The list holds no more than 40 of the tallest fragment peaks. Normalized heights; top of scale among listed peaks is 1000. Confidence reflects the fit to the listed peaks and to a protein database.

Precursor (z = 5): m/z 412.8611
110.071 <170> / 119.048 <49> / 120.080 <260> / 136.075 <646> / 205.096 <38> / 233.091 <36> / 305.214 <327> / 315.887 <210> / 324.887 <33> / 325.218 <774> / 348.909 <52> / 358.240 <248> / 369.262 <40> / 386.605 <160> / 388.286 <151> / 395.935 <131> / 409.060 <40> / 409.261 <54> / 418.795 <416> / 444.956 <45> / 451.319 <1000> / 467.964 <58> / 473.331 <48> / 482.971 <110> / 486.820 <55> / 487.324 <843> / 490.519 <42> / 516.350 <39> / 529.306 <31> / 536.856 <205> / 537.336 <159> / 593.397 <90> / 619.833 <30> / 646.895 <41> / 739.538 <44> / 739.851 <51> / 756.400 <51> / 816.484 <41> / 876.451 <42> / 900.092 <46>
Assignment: [TMTpro]-K[TMTpro]VHVIFNYK[TMTpro]
Conf.: firm, 98%
Not ruled out: -
Precursor error: -3.5 ppm
Cleavages seen: 8 of 8
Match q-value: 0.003
Protein's organism: Homo sapiens
Interpreted peaks:
451.319 → y1
369.262 → b1^2+
418.795 → b2^2+
487.324 → b3^2+
325.218 → b3^3+
536.856 → b4^2+
358.240 → b4^3+
593.397 → b5^2+
395.935 → b5^3+
444.956 → b6^3+
482.971 → b7^3+
409.261 → precursor-18^5+
110.071 → imm(H)
120.080 → imm(F)
136.075 → imm(Y)
305.214 → intact tag

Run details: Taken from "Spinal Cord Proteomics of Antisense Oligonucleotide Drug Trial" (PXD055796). The material is from Homo sapiens. The sample: run type: fraction series; material: spinal cord tissue; extract: high-pH reversed-phase peptide fraction; fraction: 55. The digest was prepared with trypsin. MS instrument: Orbitrap Astral | fragmentation: HCD.